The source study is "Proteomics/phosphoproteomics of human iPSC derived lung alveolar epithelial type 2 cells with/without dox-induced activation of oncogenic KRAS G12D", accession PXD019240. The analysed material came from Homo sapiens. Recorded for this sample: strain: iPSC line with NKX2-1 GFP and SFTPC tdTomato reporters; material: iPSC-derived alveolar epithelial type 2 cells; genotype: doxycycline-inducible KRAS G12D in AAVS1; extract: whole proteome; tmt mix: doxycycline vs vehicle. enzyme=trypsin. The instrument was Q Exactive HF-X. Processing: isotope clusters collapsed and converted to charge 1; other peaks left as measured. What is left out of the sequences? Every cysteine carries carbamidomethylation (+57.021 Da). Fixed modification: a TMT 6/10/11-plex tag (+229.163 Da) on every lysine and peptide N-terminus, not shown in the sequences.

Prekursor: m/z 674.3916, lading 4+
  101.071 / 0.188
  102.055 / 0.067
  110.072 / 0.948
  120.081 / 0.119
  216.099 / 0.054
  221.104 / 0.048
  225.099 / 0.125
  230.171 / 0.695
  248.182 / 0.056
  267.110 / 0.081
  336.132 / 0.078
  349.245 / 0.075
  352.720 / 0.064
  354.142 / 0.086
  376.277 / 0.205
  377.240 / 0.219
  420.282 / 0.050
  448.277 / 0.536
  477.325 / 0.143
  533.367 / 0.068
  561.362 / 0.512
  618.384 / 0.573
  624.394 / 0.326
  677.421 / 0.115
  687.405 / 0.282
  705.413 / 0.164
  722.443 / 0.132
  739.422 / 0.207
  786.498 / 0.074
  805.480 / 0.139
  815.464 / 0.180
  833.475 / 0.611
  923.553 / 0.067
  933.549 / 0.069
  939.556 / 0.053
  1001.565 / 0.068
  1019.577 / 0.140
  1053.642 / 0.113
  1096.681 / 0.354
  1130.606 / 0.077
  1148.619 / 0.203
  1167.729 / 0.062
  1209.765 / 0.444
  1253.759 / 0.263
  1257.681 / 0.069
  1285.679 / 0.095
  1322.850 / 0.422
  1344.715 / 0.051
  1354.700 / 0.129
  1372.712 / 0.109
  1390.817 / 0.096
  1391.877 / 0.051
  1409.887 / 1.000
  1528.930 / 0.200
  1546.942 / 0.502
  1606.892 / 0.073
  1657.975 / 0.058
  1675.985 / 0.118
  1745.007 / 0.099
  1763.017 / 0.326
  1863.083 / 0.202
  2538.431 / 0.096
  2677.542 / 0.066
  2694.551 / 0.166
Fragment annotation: 101.07 (Q immonium), 102.06 (E immonium), 110.07 (H immonium), 120.08 (F immonium), 216.10 (int(SQ)), 225.10 (int(HS)), 230.17 (intact tag), 267.11 (int(EH)), 336.13 (int(SEH-H2O)), 349.25 (a1+), 354.14 (int(SEH)), 376.28 (y1+), 377.24 (b1+), 420.28 (a2+), 448.28 (b2+), 477.33 (y2+), 533.37 (a3+), 561.36 (b3+), 618.38 (b4+), 624.39 (y3+), 677.42 (a5+), 687.41 (b5-H2O+), 705.41 (b5+), 739.42 (y4+), 805.48 (a6+), 815.46 (b6-H2O+), 833.48 (b6+), 1001.57 (b8-H2O+), 1019.58 (b8+), 1096.68 (y5+), 1130.61 (b9-H2O+), 1148.62 (b9+), 1209.77 (y6+), 1257.68 (a10+), 1285.68 (b10+), 1322.85 (y7+), 1344.72 (a11+), 1354.70 (b11-H2O+), 1372.71 (b11+), 1391.88 (y8-H2O+), 1409.89 (y8+), 1528.93 (y9-H2O+), 1546.94 (y9+), 1657.98 (y10-H2O+), 1675.99 (y10+), 1745.01 (y11-H2O+), 1763.02 (y11+), 2694.55 (precursor+)
Top hit: FAIGSQVSEHSIIKDFTK
Est. probability: 99%
Other possibilities: none
PTMs: only the fixed ones
Molecular formula: C115[13C]12H203N26[15N]3O34
Monoisotopic mass: 2693.5361 Da
Backbone bonds with an ion: 17 of 17
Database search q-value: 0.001
Taxon: Homo sapiens
Stretches of unproven order: none